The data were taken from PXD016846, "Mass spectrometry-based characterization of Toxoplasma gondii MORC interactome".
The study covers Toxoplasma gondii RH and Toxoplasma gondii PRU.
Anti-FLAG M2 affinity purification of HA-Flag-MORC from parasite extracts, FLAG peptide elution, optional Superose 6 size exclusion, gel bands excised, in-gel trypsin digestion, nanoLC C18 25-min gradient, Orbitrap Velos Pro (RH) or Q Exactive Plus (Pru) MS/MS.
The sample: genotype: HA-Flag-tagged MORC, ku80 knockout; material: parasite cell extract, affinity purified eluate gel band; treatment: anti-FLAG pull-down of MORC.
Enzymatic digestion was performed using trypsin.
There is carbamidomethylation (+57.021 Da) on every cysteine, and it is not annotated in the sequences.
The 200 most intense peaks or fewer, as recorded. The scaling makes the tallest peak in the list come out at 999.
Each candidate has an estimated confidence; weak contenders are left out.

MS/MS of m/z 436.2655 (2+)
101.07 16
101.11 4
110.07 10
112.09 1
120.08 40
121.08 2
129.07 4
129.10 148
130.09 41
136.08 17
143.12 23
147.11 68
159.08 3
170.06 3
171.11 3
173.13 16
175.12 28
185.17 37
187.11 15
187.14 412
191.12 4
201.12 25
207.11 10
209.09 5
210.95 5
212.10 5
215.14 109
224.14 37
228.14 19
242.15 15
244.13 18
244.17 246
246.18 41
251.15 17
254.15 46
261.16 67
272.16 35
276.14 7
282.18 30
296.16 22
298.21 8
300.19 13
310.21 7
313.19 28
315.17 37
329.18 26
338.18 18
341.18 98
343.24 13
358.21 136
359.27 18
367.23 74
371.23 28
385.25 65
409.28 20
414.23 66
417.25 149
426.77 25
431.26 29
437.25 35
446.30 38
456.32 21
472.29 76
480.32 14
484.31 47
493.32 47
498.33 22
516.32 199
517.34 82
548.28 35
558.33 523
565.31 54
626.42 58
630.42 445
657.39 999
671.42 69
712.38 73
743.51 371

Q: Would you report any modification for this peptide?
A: No.

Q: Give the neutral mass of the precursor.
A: 870.516 Da, where the mass equals 2 times (m/z − 1.00728).

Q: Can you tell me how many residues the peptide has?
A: The peptide is 8 residues long.

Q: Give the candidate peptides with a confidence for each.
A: {"TLVSINPK": "98%"}

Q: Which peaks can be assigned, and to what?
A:
  101.11 imm(K)
  129.10 y1-H2O
  130.09 y1-NH3
  147.11 y1
  173.13 internal SI-CO
  187.14 a2
  201.12 internal SI
  212.10 internal NP
  215.14 b2
  228.14 internal IN
  244.17 y2
  282.18 internal LVS-H2O
  300.19 internal LVS
  315.17 internal SIN
  341.18 y3-NH3
  358.21 y3
  414.23 internal VSIN
  558.33 y5
  657.39 y6
Likely also present: KLLASLVK (2+), giving y2 246.18, y3 359.27, y4 446.30, y5 517.34, y6 630.42, y7 743.51